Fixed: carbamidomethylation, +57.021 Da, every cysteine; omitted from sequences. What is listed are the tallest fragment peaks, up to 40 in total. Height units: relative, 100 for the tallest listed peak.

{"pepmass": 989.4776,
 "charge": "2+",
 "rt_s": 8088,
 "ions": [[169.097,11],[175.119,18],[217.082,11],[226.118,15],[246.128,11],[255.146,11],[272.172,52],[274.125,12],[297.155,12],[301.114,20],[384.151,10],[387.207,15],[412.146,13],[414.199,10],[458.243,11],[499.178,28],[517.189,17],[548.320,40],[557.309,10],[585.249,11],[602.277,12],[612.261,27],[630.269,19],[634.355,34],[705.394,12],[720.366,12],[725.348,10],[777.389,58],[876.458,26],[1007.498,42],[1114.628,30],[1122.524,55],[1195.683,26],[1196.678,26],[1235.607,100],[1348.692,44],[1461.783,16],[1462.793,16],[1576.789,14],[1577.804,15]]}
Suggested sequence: SEGGADLILDMVGGDYIPR - 90%
Precursor error: -5.4 ppm | Cleavages seen: 13 of 18 | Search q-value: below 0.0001 | Protein: Alcohol dehydrogenase, zinc-containing (SPO0231, Q5LX27) | Taxon: Ruegeria pomeroyi | Neutral mass: 1976.941 Da | Stretches of unproven order: S1-E2, G3-A5, G14-D15, Y16-I17
Explained peaks: {"175.119": "y1", "217.082": "b2", "255.146": "y2-NH3", "272.172": "y2", "301.114": "GGAD internal", "384.151": "b5-H2O", "499.178": "b6-H2O", "517.189": "b6", "548.320": "y4", "602.277": "a7", "612.261": "b7-H2O", "630.269": "b7", "720.366": "y6", "725.348": "b8-H2O", "777.389": "y7", "876.458": "y8", "1007.498": "y9", "1122.524": "y10", "1235.607": "y11", "1348.692": "y12", "1461.783": "y13", "1462.793": "y13 M+1", "1576.789": "y14", "1577.804": "y14 M+1"}

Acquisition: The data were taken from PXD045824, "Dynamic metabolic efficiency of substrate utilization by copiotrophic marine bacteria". Organisms in this study: Alteromonas macleodii and Ruegeria pomeroyi DSS-3. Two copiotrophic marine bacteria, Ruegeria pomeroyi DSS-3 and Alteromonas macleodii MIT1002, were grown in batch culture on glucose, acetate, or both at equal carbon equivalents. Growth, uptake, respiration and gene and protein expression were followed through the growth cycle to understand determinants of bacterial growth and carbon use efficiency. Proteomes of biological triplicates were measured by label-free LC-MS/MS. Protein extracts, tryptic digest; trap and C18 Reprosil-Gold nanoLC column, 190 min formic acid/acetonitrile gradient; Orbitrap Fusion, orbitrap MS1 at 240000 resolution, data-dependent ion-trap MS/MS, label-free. Sample conditions: strain: DSS-3; material: cells; medium: glucose + acetate. Protease for the digest: trypsin. Run on Orbitrap Fusion.